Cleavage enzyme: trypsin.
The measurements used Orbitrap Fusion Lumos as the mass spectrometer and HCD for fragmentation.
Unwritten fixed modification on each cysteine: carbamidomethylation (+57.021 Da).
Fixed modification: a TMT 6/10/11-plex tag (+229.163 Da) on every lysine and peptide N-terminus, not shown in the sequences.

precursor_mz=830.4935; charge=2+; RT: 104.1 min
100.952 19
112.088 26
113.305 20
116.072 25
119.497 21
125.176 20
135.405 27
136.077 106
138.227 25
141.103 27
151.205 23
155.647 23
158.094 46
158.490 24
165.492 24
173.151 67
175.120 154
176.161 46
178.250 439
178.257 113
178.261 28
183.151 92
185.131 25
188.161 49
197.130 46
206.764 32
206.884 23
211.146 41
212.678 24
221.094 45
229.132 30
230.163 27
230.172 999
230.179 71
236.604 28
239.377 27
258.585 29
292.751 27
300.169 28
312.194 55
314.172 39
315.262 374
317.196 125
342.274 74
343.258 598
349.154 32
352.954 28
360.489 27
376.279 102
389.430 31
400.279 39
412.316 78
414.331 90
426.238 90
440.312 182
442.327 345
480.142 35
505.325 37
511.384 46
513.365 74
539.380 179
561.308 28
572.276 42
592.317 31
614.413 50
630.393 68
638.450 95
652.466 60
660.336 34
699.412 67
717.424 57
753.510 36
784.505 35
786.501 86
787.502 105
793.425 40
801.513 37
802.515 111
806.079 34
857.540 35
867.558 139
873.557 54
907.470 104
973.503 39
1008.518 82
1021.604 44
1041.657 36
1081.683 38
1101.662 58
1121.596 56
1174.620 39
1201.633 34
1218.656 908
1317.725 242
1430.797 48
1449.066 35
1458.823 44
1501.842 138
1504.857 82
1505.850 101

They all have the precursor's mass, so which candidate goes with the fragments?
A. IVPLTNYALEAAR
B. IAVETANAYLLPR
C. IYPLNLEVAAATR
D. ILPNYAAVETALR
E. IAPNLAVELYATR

A

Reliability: 0.99
Annotation: 230.172: intact tag | 1218.656: y11 | 343.258: b1 | 315.262: a1 | 442.327: b2 | 1317.725: y12 | 539.380: b3 | 175.120: y1 | 867.558: b6 | 317.196: y3 | 136.077: Y immonium | 907.470: y8 | 183.151: internal-PL-CO | 414.331: a2 | 426.238: internal-PLTN | 1008.518: y9 | 652.466: b4 | 1101.662: b8 | 1121.596: y10 | 312.194: internal-PLT | 197.130: internal-VP | 158.094: y1-NH3 | 511.384: a3 | 211.146: internal-PL | 793.425: y7 | 314.172: internal-ALE | 753.510: b5 | 1201.633: y11-NH3 | 349.154: internal-NYA | 229.132: y2-NH3 | 300.169: y3-NH3 | 561.308: y10 2+ | 112.088: R-NH3 immonium | 185.131: internal-AL